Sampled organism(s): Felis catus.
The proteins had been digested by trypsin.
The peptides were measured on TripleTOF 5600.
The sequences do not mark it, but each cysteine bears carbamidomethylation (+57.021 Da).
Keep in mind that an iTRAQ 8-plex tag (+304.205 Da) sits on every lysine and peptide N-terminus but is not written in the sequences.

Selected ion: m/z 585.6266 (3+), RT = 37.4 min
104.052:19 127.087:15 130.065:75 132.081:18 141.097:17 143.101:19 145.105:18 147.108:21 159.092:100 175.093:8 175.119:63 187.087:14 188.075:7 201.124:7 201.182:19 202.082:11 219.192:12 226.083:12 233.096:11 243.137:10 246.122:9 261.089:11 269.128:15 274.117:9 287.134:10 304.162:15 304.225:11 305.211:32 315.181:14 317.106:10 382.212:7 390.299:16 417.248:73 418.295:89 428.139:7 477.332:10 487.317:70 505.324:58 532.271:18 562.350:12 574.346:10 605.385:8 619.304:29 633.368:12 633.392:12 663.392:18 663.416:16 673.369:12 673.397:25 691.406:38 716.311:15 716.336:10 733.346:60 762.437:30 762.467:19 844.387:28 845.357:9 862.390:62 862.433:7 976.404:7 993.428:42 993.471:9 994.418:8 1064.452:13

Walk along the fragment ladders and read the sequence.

The precursor, m/z 585.6266 with charge state 3+, has neutral mass 1753.858 Da.

The y-ion series, read from the C-terminus, with a start of 19.018 (water plus a proton):
y1 175.119: +156.101 = R
y2 304.162: +129.043 = E
y3 417.248: +113.086 = L/I
y4 532.271: +115.023 = D
y5 619.304: +87.033 = S
y6 733.346: +114.042 = N
y7 862.390: +129.044 = E
y8 993.428: +131.038 = M
y9 1064.452: +71.024 = A
From the last y ion to the intact peptide (MH+): 690.41 = residues not identified by this step

b series, reading in from the N-terminus, initial value a proton (1.007):
b1 418.295: +417.288 = L/I with the terminal +304.21
b2 505.324: +87.029 = S
b3 691.406: +186.082 = W
b4 762.437: +71.031 = A

ISWAMENSDLER, calculated mass 1753.861 Da, is the peptide that was matched. The mass differences alone cannot distinguish L from I.

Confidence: 99%
Fragment ions: [(159.092, "immonium W"), (418.295, "b1"), (417.248, "y3"), (487.317, "b2-H2O"), (175.119, "y1"), (862.390, "y7"), (733.346, "y6"), (505.324, "b2"), (993.428, "y8"), (691.406, "b3"), (305.211, "cleaved tag"), (762.437, "b4"), (619.304, "y5"), (844.387, "y7-H2O"), (673.397, "b3-H2O"), (104.052, "immonium M"), (532.271, "y4"), (390.299, "a1"), (663.416, "a3"), (304.162, "y2"), (716.311, "y6-NH3"), (1064.452, "y9"), (202.082, "int NS"), (233.096, "int ME-CO"), (261.089, "int ME"), (287.134, "y2-NH3"), (477.332, "a2"), (317.106, "int NSD"), (845.357, "y7-NH3"), (246.122, "int SW-CO"), (274.117, "int SW"), (976.404, "y8-NH3")]